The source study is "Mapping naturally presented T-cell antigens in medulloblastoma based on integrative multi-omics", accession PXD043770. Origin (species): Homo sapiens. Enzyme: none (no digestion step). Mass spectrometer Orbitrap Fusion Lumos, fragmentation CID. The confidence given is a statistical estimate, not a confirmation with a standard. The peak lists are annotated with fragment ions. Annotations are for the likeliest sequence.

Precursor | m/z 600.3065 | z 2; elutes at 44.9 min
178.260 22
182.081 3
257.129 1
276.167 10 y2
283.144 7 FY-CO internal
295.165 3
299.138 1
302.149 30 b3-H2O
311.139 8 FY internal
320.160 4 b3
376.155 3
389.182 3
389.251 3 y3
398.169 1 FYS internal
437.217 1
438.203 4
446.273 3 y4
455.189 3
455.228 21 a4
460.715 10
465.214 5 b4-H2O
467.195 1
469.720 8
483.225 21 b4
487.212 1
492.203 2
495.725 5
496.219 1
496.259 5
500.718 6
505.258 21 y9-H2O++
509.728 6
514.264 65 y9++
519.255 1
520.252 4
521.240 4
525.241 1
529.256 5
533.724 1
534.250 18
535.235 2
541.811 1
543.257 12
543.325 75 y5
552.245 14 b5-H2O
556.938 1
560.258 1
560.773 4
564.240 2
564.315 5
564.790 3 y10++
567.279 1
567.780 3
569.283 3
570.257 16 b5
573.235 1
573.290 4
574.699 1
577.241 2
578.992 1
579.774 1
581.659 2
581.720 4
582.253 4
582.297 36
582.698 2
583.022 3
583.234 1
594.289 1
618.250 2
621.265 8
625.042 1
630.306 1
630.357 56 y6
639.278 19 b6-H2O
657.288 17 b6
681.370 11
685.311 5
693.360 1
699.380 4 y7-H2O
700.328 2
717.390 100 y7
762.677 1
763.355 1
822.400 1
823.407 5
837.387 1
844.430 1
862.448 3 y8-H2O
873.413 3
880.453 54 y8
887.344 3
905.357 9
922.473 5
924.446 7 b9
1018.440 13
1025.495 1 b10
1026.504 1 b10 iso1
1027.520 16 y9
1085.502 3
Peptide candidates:
1. ATFYSSPGLTR	0.99
Mods: none; Precursor error: +0.2 ppm; Share of listed intensity explained: 66%; Backbone bonds with an ion: 10 of 10; Source protein: Insulinoma-associated protein 1 (INSM1, Q01101); Residues: 476-486; Neutral mass: 1198.598 Da; Order not fixed by the main ion series: none